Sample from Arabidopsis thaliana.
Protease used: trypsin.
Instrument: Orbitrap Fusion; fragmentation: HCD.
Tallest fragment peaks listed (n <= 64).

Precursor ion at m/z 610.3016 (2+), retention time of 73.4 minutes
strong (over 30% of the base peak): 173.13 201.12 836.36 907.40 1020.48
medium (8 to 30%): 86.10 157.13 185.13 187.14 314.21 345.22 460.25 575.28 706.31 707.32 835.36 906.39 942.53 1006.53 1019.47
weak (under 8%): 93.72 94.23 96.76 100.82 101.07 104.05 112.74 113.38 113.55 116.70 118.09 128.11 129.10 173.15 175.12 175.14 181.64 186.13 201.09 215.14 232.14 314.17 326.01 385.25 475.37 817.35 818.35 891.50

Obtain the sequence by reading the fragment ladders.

For the precursor at m/z 610.3016 in charge state 2+, the neutral mass is 1218.589 Da.

y series, read from the C-terminus, starting from water plus a proton (19.018):
y1 175.12: +156.10 = R
y2 232.14: +57.02 = G
y3 345.22: +113.08 = L/I
y4 460.25: +115.03 = D
y5 575.28: +115.03 = D
y6 706.31: +131.03 = M
y7 835.36: +129.05 = E
y8 906.39: +71.03 = A
y9 1019.47: +113.08 = L/I
Between the last y ion and the whole peptide (MH+): 200.13 = a gap (could be L/I + S, or T + V, in either order)

b series read N-terminus first; origin at a proton (1.007):
b2 201.12: +200.11 = a gap (could be L/I + S, or T + V, in either order)
b3 314.21: +113.09 = L/I
b4 385.25: +71.04 = A

From these steps alone: {200.11}LAEMDDLGR. Leu and Ile weigh the same, so both are written L.

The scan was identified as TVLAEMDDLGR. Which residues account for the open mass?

Gap 200.11 -> TV (200.116)
Peptide mass: 1218.591 Da (calculated).

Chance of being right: 0.99
Fragment annotation: 86.10 (imm(L/I)), 104.05 (imm(M)), 157.13 (int(LA-CO)), 173.13 (a2), 175.12 (y1), 185.13 (int(LA)), 186.13 (int(LA) M+1), 201.12 (b2), 232.14 (y2), 314.17 (int(LAE)), 314.21 (b3), 345.22 (y3), 385.25 (b4), 460.25 (y4), 575.28 (y5), 706.31 (y6), 817.35 (y7-H2O), 835.36 (y7), 906.39 (y8), 1019.47 (y9)